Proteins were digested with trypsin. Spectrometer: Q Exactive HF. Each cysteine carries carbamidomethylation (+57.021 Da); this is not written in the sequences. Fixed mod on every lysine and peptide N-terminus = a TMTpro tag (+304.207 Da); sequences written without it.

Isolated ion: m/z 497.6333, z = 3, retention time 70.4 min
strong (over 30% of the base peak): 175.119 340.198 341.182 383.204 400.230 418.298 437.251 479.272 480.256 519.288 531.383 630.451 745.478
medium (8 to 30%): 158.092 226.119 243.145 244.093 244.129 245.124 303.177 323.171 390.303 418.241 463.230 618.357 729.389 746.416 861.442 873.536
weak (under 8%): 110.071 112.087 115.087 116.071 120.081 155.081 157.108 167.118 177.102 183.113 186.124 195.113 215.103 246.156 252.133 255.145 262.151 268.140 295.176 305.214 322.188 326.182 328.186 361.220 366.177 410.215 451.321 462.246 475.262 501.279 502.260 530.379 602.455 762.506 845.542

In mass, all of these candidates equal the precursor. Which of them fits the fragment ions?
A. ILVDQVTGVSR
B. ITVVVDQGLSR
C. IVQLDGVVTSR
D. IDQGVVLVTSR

ILVDQVTGVSR, labeled A.

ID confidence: 99%
Fragment assignments: imm(R-17) 112.09, y1-18 157.11, y1-17 158.09, y1 175.12, VD internal 215.10, GVS-18 internal 226.12, DQ internal 244.09, GVS internal 244.13, y2-17 245.12, y2 262.15, intact tag 305.21, LVD internal 328.19, y3 361.22, a1 390.30, y4-18 400.23, y4 418.24, b1 418.30, y5-18 501.28, y5-17 502.26, y5 519.29, b2 531.38, a3 602.46, y6 618.36, b3 630.45, y7-17 729.39, b4 745.48, y7 746.42, a5 845.54, y8 861.44, b5 873.54